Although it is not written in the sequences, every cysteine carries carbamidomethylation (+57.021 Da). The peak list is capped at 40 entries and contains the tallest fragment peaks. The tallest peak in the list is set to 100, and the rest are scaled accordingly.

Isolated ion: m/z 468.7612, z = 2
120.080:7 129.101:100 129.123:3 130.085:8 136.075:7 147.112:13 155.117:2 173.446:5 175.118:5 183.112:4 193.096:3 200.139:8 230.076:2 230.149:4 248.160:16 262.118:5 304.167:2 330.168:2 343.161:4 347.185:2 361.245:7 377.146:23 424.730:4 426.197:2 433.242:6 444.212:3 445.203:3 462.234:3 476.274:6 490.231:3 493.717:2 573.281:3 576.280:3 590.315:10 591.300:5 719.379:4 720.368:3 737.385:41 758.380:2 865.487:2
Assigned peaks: 147.112 -> y(1) +K; 248.160 -> y(2) +T; 361.245 -> y(3) +L; 476.274 -> y(4) +D; 590.315 -> y(5) +N; 737.385 -> y(6) +F; 865.487 -> y(7) +K; 433.242 -> y(7)^2; 200.139 -> b(2) +AK; 576.280 -> b(5) +FND; 129.101 -> y(1)-H2O; 130.085 -> y(1)-NH3; 230.149 -> y(2)-H2O; 573.281 -> y(5)-NH3; 719.379 -> y(6)-H2O; 720.368 -> y(6)-NH3; 424.730 -> y(7)-NH3^2; 183.112 -> b(2)-NH3; 230.076 -> internal ND; 262.118 -> internal FN; 330.168 -> internal DLT; 343.161 -> internal NDL; 377.146 -> internal FND; 444.212 -> internal NDLT; 490.231 -> internal FNDL; 120.080 -> immonium F
Sequence: AKFNDLTK
Match probability: 99%
Modifications: none
Theoretical neutral mass: 935.5076 Da
Error: +0.2 ppm
Matched intensity: 86%
Protein match: Chaperone protein DnaK (dnaK, Q8RH05)
Location: 274-281
Species: Fusobacterium nucleatum
Precursor neutral mass: 935.508 Da
Order taken from the database: none

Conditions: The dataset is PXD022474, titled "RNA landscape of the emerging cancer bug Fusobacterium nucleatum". Species of origin: Fusobacterium nucleatum subsp. nucleatum ATCC 23726. Proteins alkylated, acetone precipitated and trypsin digested; peptides desalted and analysed by nano LC-MS/MS on an Orbitrap Fusion with PicoView ion source. The sample: strain: ATCC 23726. The proteins were cleaved with trypsin. The mass spectrometer used was Orbitrap Fusion, with HCD as the fragmentation method.